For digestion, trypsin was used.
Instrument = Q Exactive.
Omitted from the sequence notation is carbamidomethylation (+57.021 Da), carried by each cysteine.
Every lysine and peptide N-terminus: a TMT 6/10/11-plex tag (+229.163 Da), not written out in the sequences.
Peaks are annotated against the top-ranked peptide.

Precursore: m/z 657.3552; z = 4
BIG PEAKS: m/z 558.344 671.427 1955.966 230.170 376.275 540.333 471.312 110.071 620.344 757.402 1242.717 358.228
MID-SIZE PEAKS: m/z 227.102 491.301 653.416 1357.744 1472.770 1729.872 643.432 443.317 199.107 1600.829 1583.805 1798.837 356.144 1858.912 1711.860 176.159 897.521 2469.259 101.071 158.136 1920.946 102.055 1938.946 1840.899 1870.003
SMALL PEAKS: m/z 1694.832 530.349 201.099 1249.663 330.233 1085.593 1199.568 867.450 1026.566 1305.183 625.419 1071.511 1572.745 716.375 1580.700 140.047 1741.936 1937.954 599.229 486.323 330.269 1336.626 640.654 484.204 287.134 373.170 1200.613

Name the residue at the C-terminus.
Lysine [K].

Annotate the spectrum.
{"y1": 376.28, "y2": 491.30, "y3": 620.34, "y4": 757.40, "y6": 1242.72, "y7": 1357.74, "y8": 1472.77, "y9": 1600.83, "y10": 1729.87, "y11": 1858.91, "y12": 1955.97, "b1": 358.23, "b2": 471.31, "b3": 558.34, "b4": 671.43, "b6": 897.52, "b7": 1026.57, "b11": 1741.94, "b12": 1870.00, "y5-H2O": 867.45, "y9-NH3": 1583.81, "y10-H2O": 1711.86, "y11-H2O": 1840.90, "y12-H2O": 1937.95, "y12-NH3": 1938.95, "b3-H2O": 540.33, "b4-H2O": 653.42, "a1": 330.23, "a2": 443.32, "a3": 530.35, "a4": 643.43, "int(PE-CO)": 199.11, "int(PE)": 227.10, "int(PEE)": 356.14, "int(PEEQ)": 484.20, "int(KQ)": 486.32, "int(PEEQD)": 599.23, "int(QDDK)": 716.38, "imm Q": 101.07, "imm E": 102.06, "imm H": 110.07, "cleaved tag": 230.17}

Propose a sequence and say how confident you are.
QISIPEEQDDKQHEDK
ID confidence: confident, 99%

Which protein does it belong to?
Titin-like (NEMVEDRAFT_v1g198679, A7RL36), residues 922 to 937.